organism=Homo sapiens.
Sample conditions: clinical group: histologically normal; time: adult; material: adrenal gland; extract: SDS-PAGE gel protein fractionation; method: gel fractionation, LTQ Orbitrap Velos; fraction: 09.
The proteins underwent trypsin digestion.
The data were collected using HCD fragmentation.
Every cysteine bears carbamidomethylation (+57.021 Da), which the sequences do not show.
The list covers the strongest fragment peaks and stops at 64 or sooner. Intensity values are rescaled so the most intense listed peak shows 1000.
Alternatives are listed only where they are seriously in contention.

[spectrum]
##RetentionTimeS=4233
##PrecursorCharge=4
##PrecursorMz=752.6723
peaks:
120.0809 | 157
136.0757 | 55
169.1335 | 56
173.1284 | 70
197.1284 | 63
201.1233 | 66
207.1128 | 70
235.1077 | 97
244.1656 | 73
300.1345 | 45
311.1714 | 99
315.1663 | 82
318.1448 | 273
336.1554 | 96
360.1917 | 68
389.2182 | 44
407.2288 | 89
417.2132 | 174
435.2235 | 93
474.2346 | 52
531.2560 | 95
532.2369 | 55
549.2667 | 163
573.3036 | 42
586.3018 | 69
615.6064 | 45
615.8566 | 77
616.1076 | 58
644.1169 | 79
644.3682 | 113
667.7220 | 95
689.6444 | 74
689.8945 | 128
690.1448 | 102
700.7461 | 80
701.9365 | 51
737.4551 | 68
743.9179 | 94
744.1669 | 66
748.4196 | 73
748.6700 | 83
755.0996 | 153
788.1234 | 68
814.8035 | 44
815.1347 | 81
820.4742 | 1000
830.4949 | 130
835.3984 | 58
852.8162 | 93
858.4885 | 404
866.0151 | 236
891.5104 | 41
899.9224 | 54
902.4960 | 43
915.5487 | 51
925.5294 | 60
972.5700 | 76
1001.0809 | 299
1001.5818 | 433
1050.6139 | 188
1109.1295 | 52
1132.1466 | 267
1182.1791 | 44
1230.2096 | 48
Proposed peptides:
  FSTVNPVYVGNVAWAHILALRALRDPK [0.99]
Chemical formula: C140H219N39O35; Explained intensity: 79%; From protein: 3 beta-hydroxysteroid dehydrogenase/Delta 5-->4-isomerase type 2 (HSD3B2, P26439); Protein positions: 217-243; Protein's organism: Homo sapiens; Observed mass: 3006.660 Da; Order taken from the database: F1-S2, H16-D25, P26-K27
Assignments: 820.4742 [y22 3+]; 1001.5818 [y18 2+ 13C]; 858.4885 [y23 3+]; 1001.0809 [y18 2+]; 318.1448 [b3-H2O]; 1132.1466 [y20 2+]; 866.0151 [y15 2+]; 1050.6139 [y19 2+]; 417.2132 [b4-H2O]; 549.2667 [b5]; 120.0809 [imm F]; 755.0996 [y20 3+]; 830.4949 [y14 2+]; 311.1714 [internal VNP]; 235.1077 [b2]; 336.1554 [b3]; 667.7220 [y18 3+]; 531.2560 [b5-H2O]; 435.2235 [b4]; 407.2288 [a4]; 748.6700 [parent-NH3 4+ 13C]; 315.1663 [internal TVN]; 700.7461 [y19 3+]; 972.5700 [y17 2+]; 244.1656 [y2]; 748.4196 [parent-NH3 4+]; 173.1284 [internal TV-CO]; 207.1128 [a2]; 360.1917 [internal PVY]; 737.4551 [y13 2+]; 788.1234 [y21 3+]; 201.1233 [internal TV]; 197.1284 [internal PV]; 169.1335 [internal PV-CO]; 532.2369 [b5-NH3]; 136.0757 [imm Y]; 474.2346 [internal NPVY]; 915.5487 [y16 2+]; 701.9365 [y12 2+]; 1230.2096 [y22 2+]; 891.5104 [y24 3+]